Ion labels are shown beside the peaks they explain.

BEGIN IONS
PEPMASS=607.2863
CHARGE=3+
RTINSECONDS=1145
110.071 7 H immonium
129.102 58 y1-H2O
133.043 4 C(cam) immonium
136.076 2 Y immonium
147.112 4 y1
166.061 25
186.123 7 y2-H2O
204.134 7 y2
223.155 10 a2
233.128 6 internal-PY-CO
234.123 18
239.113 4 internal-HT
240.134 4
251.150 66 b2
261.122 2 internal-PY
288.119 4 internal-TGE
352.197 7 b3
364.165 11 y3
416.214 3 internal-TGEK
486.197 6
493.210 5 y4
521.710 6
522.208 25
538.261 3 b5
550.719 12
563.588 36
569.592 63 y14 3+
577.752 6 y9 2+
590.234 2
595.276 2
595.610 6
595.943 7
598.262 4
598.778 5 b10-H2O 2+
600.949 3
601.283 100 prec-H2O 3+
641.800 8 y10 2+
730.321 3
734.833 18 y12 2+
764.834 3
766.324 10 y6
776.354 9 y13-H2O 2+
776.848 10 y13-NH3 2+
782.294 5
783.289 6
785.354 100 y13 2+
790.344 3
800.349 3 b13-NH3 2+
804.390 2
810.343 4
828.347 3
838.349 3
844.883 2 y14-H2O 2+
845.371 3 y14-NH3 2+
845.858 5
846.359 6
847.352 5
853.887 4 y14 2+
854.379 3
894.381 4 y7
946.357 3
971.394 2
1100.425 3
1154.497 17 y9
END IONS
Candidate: IHTGEKPYQC(+57.02)IEC(+57.02)GK
Confidence: 0.99
Modifications: carbamidomethylation on C10 and carbamidomethylation on C13
Molecular formula: C77H122N22O25S2
Error: -1.2 ppm
Explained intensity: 73%
Neutral mass: 1818.837 Da
Stretches of unproven order: G4-E5, P7-Y8, C10-I11

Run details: Experimental condition: run type: standard. The technique used to fragment the peptides was HCD. Material: synthetic peptides.